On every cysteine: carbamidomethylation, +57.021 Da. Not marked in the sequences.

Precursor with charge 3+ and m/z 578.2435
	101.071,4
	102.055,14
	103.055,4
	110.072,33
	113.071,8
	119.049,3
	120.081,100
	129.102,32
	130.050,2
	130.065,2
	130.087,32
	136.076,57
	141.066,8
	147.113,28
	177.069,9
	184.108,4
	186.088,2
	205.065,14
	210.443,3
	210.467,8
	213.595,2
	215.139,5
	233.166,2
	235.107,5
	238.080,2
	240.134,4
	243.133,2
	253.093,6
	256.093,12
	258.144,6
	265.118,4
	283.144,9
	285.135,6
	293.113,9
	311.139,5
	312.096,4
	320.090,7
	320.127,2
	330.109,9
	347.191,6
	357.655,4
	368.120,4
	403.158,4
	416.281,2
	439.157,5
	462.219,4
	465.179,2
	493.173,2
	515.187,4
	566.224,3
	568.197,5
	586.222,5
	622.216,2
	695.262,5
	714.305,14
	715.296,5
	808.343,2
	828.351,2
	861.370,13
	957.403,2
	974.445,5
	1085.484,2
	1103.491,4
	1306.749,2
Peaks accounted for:
* 147.11 = y1+ +K
* 347.19 = y3+ +AE
* 462.22 = y4+ +D
* 714.31 = y6+ +HD
* 357.66 = y6++
* 861.37 = y7+ +F
* 974.45 = y8+ +L
* 1103.49 = y9+ +E
* 205.07 = b2+ +M[+15.9949]G
* 320.09 = b3+ +D
* 129.10 = y1-H2O+
* 130.09 = y1-NH3+
* 258.14 = y2-H2O+
* 1085.48 = y9-H2O+
* 141.07 = b2-CH4SO+
* 256.09 = b3-CH4SO+
* 403.16 = b4-CH4SO+
* 566.22 = b5-CH4SO+
* 695.26 = b6-CH4SO+
* 177.07 = a2+
* 215.14 = EL-CO internal
* 243.13 = EL internal
* 253.09 = HD internal
* 265.12 = YE-CO internal
* 283.14 = FY-CO internal
* 285.14 = FH internal
* 293.11 = YE internal
* 311.14 = FY internal
* 368.12 = HDD internal
* 439.16 = HDDA internal
* 515.19 = FHDD internal
* 102.06 = imm(E)
* 110.07 = imm(H)
* 120.08 = imm(F)
* 136.08 = imm(Y)
Sequence: M[+15.9949]GDFYELFHDDAEK
Match probability: 99%
Molecular formula: C77H105N17O27S; Matched intensity: 82%; Backbone bonds with an ion: 9 of 13; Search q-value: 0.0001; Protein: DNA mismatch repair protein MutS (mutS, Q0KCC0); Measured neutral mass: 1731.709 Da

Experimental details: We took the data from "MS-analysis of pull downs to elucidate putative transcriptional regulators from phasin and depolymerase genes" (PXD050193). Sample organism: Cupriavidus necator H16. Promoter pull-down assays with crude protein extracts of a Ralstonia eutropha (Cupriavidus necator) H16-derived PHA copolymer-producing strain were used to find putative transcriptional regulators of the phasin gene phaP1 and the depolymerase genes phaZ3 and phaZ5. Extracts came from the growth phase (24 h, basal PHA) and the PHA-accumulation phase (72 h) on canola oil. Experimental condition: strain: Re2058/pCB113 (derived from H16); material: promoter pull-down eluate from crude protein extract; medium: mineral salts medium with canola oil and urea; treatment: promoter DNA pull-down. Proteins were cut into peptides with trypsin. The mass spectrometer used for acquisition was Q Exactive HF. Peaks come from MaxQuant's processed lists, in which most multiply charged fragments are given as 1+.